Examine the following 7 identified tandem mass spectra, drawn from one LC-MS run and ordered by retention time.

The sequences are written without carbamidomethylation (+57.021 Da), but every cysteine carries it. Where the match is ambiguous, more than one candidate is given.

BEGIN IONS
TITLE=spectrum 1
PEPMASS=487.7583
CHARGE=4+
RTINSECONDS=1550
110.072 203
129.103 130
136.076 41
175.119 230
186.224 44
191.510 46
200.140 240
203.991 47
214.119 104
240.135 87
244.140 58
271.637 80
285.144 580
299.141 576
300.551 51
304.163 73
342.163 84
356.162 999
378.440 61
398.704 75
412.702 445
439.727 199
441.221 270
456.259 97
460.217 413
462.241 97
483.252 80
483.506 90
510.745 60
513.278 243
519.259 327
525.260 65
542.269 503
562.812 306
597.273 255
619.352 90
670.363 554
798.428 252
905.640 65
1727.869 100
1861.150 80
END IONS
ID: SRSEHNLVNIQKTHER (99%)
Formula: C80H134N30O27 | Protein's organism: Homo sapiens | Order not fixed by the main ion series: S1-R2, S3-E4
Marked peaks:
* 356.162 = b6++
* 299.141 = b5++
* 670.363 = y5
* 542.269 = y4
* 412.702 = b7++
* 460.217 = b4
* 519.259 = b9++
* 562.812 = y9++
* 441.221 = y3
* 597.273 = b5
* 798.428 = y6
* 513.278 = y8++
* 175.119 = y1
* 110.072 = immonium H
* 214.119 = int. VN
* 462.241 = b8++
* 456.259 = y7++
* 619.352 = y10++
* 483.506 = p-NH3++++
* 483.252 = p-H2O++++
* 271.637 = y4++
* 304.163 = y2
* 510.745 = b9-NH3++
* 244.140 = b2

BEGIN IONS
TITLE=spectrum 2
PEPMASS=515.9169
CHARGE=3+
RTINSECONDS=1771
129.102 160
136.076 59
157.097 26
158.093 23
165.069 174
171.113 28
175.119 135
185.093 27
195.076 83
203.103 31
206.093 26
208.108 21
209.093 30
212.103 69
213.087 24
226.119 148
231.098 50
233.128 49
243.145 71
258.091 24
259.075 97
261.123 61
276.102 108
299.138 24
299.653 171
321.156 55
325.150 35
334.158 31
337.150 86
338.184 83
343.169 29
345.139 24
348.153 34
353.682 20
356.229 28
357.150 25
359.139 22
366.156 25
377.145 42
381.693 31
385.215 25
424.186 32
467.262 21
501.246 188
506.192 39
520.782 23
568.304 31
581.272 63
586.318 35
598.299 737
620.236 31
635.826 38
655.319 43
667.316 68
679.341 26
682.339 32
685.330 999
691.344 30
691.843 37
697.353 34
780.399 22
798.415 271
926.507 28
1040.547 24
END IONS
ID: M[+15.9949]QTENKISPYYR (99%)
Formula: C67H104N18O22S | Protein's organism: Homo sapiens | Order not fixed by the main ion series: M1-Q2
Marked peaks:
* 685.330 = y5
* 598.299 = y4
* 798.415 = y6
* 501.246 = y3
* 299.653 = y4++
* 175.119 = y1
* 276.102 = b2
* 259.075 = b2-NH3
* 338.184 = y2
* 243.145 = int. NK
* 212.103 = b2-CH4SO
* 667.316 = y5-H2O
* 581.272 = y4-NH3
* 261.123 = int. PY
* 136.076 = immonium Y
* 321.156 = y2-NH3
* 231.098 = int. TE
* 233.128 = int. PY-CO
* 377.145 = b3
* 506.192 = b4
* 635.826 = y10++
* 691.843 = y11-NH3++ iso1
* 348.153 = int. SPY
* 424.186 = int. PYY
* 620.236 = b5
* 203.103 = int. TE-CO
* 691.344 = y11-NH3++
* 343.169 = y5++
* 926.507 = y7
* 356.229 = int. NKI
* 185.093 = int. SP
* 157.097 = int. SP-CO
* 366.156 = b6-NH3++
* 213.087 = int. TE-H2O
* 1040.547 = y8
* 345.139 = int. TEN
* 258.091 = b2-H2O
* 158.093 = y1-NH3
* 520.782 = y8++
* 780.399 = y6-H2O
* 359.139 = b3-H2O

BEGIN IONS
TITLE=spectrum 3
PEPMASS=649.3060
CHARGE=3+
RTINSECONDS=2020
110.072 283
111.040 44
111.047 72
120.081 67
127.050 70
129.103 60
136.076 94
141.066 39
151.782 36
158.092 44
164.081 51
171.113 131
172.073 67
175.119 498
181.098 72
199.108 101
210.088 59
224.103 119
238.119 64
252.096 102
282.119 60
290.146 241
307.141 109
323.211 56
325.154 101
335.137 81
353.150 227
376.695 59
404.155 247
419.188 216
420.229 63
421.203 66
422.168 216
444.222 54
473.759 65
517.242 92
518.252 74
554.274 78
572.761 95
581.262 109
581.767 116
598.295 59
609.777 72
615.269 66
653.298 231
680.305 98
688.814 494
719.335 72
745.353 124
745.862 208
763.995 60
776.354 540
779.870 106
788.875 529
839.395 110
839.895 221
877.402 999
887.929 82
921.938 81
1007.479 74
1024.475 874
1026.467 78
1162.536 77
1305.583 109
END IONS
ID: NGPTSLASGHFTGSNVEDR (99%)
Formula: C80H124N26O31 | Protein's organism: Homo sapiens | Order not fixed by the main ion series: N1-G2, S14-N15
Marked peaks:
* 877.402 = y8
* 1024.475 = y9
* 776.354 = y7
* 788.875 = y15++
* 175.119 = y1
* 688.814 = y13++
* 110.072 = immonium H
* 290.146 = y2
* 653.298 = y12++
* 353.150 = b4-NH3
* 839.895 = y16++ iso1
* 419.188 = y3
* 745.862 = y14++ iso1
* 171.113 = int. PT-CO
* 745.353 = y14++
* 581.767 = y10++ iso1
* 839.395 = y16++
* 581.262 = y10++
* 1305.583 = y12
* 779.870 = y15-H2O++
* 252.096 = b3-NH3
* 199.108 = int. PT
* 680.305 = y13-NH3++
* 572.761 = y10-NH3++
* 887.929 = y17++
* 518.252 = y4
* 181.098 = int. PT-H2O
* 609.777 = y11++
* 719.335 = y6
* 120.081 = immonium F
* 172.073 = b2
* 615.269 = y5-NH3
* 282.119 = int. SGH
* 158.092 = y1-NH3

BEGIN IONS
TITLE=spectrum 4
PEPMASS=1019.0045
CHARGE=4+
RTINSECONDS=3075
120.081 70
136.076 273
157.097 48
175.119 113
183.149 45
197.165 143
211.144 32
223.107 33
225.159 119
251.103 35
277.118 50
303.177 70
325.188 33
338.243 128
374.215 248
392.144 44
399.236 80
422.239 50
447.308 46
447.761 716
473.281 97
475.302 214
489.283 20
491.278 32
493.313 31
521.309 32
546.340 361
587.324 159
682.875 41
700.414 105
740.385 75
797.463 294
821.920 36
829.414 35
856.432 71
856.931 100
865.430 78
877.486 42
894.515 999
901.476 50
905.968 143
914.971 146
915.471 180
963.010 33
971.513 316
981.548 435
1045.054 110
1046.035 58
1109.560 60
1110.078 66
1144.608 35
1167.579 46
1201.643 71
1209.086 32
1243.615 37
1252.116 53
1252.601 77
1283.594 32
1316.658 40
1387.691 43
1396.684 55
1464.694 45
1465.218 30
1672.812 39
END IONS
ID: [+42.0106]-ALIHAPPQRPQDDYSVLFEDTSYADGYSPPLNVAQR (90%)
Formula: C182H270N48O59 | Protein's organism: Homo sapiens | Order not fixed by the main ion series: A1-F18, E19-Y23
Marked peaks:
* 894.515 = y8
* 447.761 = y8++
* 981.548 = y9
* 797.463 = y7
* 136.076 = immonium Y
* 374.215 = y3
* 587.324 = y5
* 175.119 = y1
* 700.414 = y6
* 473.281 = y4
* 399.236 = y7++
* 1201.643 = y11
* 120.081 = immonium F
* 303.177 = y2
* 1046.035 = b18++
* 422.239 = int. PPLN
* 277.118 = int. FE
* 183.149 = int. PL-CO
* 392.144 = int. FED
* 1387.691 = y13
* 877.486 = y8-NH3
* 1316.658 = y12
* 1144.608 = y10
* 251.103 = int. YS
* 223.107 = int. YS-CO
* 325.188 = int. PLN
* 211.144 = int. PL
* 491.278 = y9++
* 521.309 = int. PPLNV

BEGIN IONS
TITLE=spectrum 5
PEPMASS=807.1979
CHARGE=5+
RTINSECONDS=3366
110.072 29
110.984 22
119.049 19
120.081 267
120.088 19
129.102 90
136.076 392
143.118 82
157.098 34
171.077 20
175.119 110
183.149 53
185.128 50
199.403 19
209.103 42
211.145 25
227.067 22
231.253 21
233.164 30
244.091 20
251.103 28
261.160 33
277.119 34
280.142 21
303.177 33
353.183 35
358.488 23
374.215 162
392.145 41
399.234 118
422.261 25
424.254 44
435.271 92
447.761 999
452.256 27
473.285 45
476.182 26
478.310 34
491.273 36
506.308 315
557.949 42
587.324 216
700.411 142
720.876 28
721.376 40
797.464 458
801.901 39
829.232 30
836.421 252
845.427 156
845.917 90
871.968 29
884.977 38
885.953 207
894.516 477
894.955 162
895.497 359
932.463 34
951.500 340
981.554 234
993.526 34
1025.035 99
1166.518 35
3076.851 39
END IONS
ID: ALIHAPPQRPQDDYSVLFEDTSYADGYSPPLNVAQR as its M+1 isotope (90%)
Formula: C180H268N48O58 | Protein's organism: Homo sapiens | Order not fixed by the main ion series: A1-L2, I3-H4, Q8-Y14, E19-Y27, P30-L31
Marked peaks:
* 447.761 = y8++
* 894.516 = y8
* 797.464 = y7
* 136.076 = immonium Y
* 951.500 = b17++
* 506.308 = b5
* 120.081 = immonium F
* 836.421 = b15-H2O++
* 981.554 = y9
* 587.324 = y5
* 885.953 = b16-H2O++
* 894.955 = b16++
* 374.215 = y3
* 845.427 = b15++
* 700.411 = b7
* 399.234 = y7++
* 175.119 = y1
* 1025.035 = b18++
* 435.271 = b4
* 183.149 = int. PL-CO
* 185.128 = b2
* 473.285 = y4
* 424.254 = int. PLNV
* 209.103 = int. HA
* 392.145 = int. FED
* 801.901 = b14++
* 491.273 = y9++
* 277.119 = int. FE
* 478.310 = a5
* 261.160 = int. LF
* 303.177 = y2
* 233.164 = int. LF-CO
* 110.072 = immonium H
* 251.103 = int. YS
* 211.145 = int. PL
* 244.091 = int. QD

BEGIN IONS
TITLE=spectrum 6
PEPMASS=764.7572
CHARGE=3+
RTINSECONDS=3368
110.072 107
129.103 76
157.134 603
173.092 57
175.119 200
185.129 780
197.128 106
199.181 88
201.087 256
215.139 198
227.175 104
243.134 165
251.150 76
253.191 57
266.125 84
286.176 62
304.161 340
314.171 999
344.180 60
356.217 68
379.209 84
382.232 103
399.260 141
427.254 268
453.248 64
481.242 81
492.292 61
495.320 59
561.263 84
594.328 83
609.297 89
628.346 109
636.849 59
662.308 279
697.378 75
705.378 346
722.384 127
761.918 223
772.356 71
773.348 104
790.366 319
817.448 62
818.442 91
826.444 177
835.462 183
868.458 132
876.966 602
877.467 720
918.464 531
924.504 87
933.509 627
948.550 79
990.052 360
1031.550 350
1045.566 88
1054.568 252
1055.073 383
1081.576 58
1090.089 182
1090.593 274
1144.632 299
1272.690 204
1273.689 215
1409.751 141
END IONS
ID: IAELLTELHQLIKQTQEER (99%)
Formula: C100H170N28O33 | Protein's organism: Homo sapiens | Order not fixed by the main ion series: Q16-E17
Marked peaks:
* 314.171 = b3
* 185.129 = b2
* 877.467 = y14++ iso1
* 933.509 = y15++
* 157.134 = a2
* 876.966 = y14++
* 918.464 = y7
* 1055.073 = y17++ iso1
* 990.052 = y16++
* 1031.550 = y8
* 705.378 = y11++
* 304.161 = y2
* 790.366 = y6
* 1144.632 = y9
* 662.308 = y5
* 1090.593 = y18++ iso1
* 427.254 = b4
* 201.087 = int. AE
* 1054.568 = y17++
* 761.918 = y12++
* 1273.689 = y10 iso1
* 1272.690 = y10
* 175.119 = y1
* 215.139 = int. LT
* 1090.089 = y18++
* 826.444 = y13++
* 243.134 = int. EL
* 399.260 = a4
* 1409.751 = y11
* 868.458 = y14-NH3++
* 110.072 = immonium H
* 197.128 = int. LT-H2O
* 773.348 = y6-NH3
* 227.175 = int. LL
* 199.181 = int. LL-CO
* 1045.566 = y17-H2O++
* 924.504 = y15-H2O++
* 561.263 = y4
* 379.209 = int. LHQ
* 266.125 = int. HQ
* 481.242 = int. TELH
* 251.150 = int. LH
* 772.356 = y6-H2O
* 356.217 = int. ELL
* 286.176 = a3
* 492.292 = int. LHQL
* 344.180 = int. LTE
* 636.849 = y10++
* 1081.576 = y18-NH3++
* 173.092 = int. AE-CO

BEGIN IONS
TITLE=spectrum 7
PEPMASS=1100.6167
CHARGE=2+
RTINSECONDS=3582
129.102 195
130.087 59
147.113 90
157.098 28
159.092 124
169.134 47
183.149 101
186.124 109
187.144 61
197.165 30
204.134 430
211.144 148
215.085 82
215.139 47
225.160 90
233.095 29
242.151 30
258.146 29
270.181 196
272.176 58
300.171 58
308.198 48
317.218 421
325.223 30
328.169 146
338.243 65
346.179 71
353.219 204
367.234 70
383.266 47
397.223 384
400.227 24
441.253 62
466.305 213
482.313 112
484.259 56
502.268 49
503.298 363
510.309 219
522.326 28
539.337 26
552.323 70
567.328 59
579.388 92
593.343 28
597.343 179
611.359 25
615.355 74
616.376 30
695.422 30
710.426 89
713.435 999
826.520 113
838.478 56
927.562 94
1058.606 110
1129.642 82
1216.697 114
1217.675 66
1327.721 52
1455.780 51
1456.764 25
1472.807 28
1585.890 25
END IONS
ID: GVLMTLLQQSAMTLPLWIGK (99%)
Formula: C101H170N24O26S2 | Protein's organism: Homo sapiens | Order not fixed by the main ion series: G1-V2, M4-T5, Q8-S10
Marked peaks:
* 713.435 = y6
* 204.134 = y2
* 317.218 = y3
* 397.223 = int. PLW
* 503.298 = y4
* 510.309 = int. LPLW
* 270.181 = b3
* 129.102 = a2
* 597.343 = b6-H2O
* 211.144 = int. LP
* 328.169 = int. LMT-H2O
* 159.092 = immonium W
* 826.520 = y7
* 1058.606 = y9
* 186.124 = y2-H2O
* 183.149 = int. LP-CO
* 927.562 = y8
* 147.113 = y1
* 710.426 = b7-H2O
* 215.085 = int. MT-H2O
* 1129.642 = y10
* 615.355 = b6
* 346.179 = int. LMT
* 187.144 = int. TL-CO
* 130.087 = y1-NH3
* 567.328 = int. PLWIG
* 272.176 = int. LW-CO
* 300.171 = int. LW
* 484.259 = b5-H2O
* 838.478 = b8-H2O
* 1327.721 = y12-NH3
* 1455.780 = y13-NH3
* 502.268 = b5
* 215.139 = int. TL
* 242.151 = int. LQ
* 616.376 = y5
* 233.095 = int. MT
* 157.098 = b2
* 1472.807 = y13
* 1585.890 = y14

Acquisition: Material from Homo sapiens was analysed. Protease used: trypsin. The fragments were produced by HCD.